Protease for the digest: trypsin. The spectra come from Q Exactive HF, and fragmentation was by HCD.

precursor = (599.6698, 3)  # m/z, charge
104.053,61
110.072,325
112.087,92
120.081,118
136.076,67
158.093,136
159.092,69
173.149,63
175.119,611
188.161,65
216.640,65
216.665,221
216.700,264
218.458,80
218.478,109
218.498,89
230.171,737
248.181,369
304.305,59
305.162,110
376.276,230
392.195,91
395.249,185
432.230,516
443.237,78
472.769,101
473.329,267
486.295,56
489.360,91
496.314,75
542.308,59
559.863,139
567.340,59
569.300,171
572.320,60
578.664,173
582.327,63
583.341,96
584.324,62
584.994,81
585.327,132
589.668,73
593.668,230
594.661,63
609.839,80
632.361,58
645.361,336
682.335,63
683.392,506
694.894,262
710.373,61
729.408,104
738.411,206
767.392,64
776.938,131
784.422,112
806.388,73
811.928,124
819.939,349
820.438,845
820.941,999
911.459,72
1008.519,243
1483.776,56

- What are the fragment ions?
  175.119 y1 +R; 911.459 y9; 1008.519 y10 +P; 683.392 y11 2+ +K(tmt); 432.230 b2 +(tmt)-SD; 395.249 b3 2+ +K(tmt); 609.839 b8 2+; 645.361 b9 2+ +A; 694.894 b10 2+ +V; 738.411 b11 2+ +S; 158.093 y1-NH3; 305.162 y2-NH3; 392.195 y3-NH3; 729.408 b11-H2O 2+; 593.668 parent-H2O 3+; 112.087 imm. R-NH3; 120.081 imm. F; 230.171 intact tag

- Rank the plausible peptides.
  (tmt)-SDK(tmt)PGSTSAVSFR [secure, 99%]

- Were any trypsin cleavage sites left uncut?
  No site was missed.

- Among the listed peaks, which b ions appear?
  b2, b3, b8, b9, b10 and b11.

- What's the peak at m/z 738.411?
  Assignment for m/z 738.411: b11 2+, i.e. the first 11 residues (SDKPGSTSAVS), charge 2+.